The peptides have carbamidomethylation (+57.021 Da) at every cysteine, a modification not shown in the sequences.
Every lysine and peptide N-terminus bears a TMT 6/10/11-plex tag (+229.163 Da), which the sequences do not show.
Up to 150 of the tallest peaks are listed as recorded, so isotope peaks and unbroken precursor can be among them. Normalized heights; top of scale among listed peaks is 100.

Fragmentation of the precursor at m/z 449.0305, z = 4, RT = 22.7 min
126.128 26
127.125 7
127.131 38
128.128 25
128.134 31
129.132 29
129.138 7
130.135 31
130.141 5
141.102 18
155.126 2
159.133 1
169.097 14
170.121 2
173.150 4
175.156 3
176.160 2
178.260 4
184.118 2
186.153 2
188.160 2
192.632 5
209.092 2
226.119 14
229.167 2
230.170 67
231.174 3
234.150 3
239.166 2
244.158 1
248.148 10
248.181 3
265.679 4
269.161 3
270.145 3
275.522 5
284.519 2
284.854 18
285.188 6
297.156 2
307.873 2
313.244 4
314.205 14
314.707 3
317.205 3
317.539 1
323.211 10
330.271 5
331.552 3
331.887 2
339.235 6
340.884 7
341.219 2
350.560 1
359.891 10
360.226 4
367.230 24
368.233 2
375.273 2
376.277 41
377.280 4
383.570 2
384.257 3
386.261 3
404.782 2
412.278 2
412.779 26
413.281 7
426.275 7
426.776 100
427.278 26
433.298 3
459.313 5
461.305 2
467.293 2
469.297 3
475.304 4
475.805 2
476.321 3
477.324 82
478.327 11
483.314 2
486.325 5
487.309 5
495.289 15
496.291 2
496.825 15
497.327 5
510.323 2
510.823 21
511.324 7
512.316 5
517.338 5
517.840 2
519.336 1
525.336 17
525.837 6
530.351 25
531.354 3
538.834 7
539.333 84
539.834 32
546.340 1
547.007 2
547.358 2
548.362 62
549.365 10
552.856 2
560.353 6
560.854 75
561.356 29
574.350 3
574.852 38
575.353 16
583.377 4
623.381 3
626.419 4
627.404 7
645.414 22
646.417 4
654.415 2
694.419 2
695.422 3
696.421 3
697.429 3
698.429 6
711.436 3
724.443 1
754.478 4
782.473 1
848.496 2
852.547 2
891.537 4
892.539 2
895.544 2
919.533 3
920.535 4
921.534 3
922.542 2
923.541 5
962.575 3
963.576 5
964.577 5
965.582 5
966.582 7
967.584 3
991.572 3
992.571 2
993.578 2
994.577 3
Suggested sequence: HQKPAGAPATK (0.99)
Modifications: only the fixed ones; Molecular formula: C72[13C]12H140N19[15N]3O20; Calculated mass: 1792.0928 Da; Precursor error: +0.1 ppm; Matched intensity: 72%; Cleavages seen: 10 of 10; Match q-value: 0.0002; Order not shown by the fragments: none
Fragment annotation: 426.776 [b3++]; 539.333 [b6++]; 477.324 [y2]; 230.170 [whole tag]; 548.362 [y3]; 376.277 [y1]; 574.852 [b7++]; 127.131 [tag reporter]; 539.834 [b6++ isotope]; 128.134 [tag reporter]; 130.135 [tag reporter]; 129.132 [tag reporter]; 126.128 [tag reporter]; 427.278 [b3++ isotope]; 128.128 [tag reporter]; 530.351 [y3-H2O]; 367.230 [b1]; 645.414 [y4]; 510.823 [b5++]; 141.102 [internal PA-CO]; 284.854 [b3+++]; 575.353 [b7++ isotope]; 495.289 [b2]; 169.097 [internal PA]; 226.119 [internal PAG]; 314.205 [y4-H2O++]; 478.327 [y2 isotope]; 323.211 [y4++]; 549.365 [y3 isotope]; 248.148 [b2++]; 359.891 [b6+++]; 129.138 [tag reporter]; 627.404 [y4-H2O]; 511.324 [b5++ isotope]; 127.125 [tag reporter]; 340.884 [b5+++]; 285.188 [b3+++ isotope]; 339.235 [a1]; 130.141 [tag reporter]; 486.325 [internal QK]; 459.313 [y2-H2O]; 377.280 [y1 isotope]; 646.417 [y4 isotope]; 360.226 [b6+++ isotope]; 475.304 [b4++]; 583.377 [internal QKP]; 265.679 [y3-H2O++]; 317.205 [b4+++]; 531.354 [y3-H2O isotope]; 623.381 [b8++]; 231.174 [whole tag isotope]; 270.145 [internal PAT]; 314.707 [y4-H2O++ isotope]; 297.156 [internal PAGA]; 341.219 [b5+++ isotope]; 654.415 [internal QKPA]; 496.291 [b2 isotope]; 467.293 [a2]; 368.233 [b1 isotope]; 475.805 [b4++ isotope]; 239.166 [y2++]; 852.547 [b3]; 383.570 [b7+++]; 184.118 [b1++]; 317.539 [b4+++ isotope]

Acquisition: Origin (species): Cricetulus griseus. Experimental condition: tmt channels: CHO-K1-IgG cells, CHL-YN-IgG cells, lung tissue (triplicates); fraction: 12. Peptides were produced with trypsin as the protease. The peptide ions were fragmented by HCD; the mass spectrometer was Orbitrap Fusion Lumos.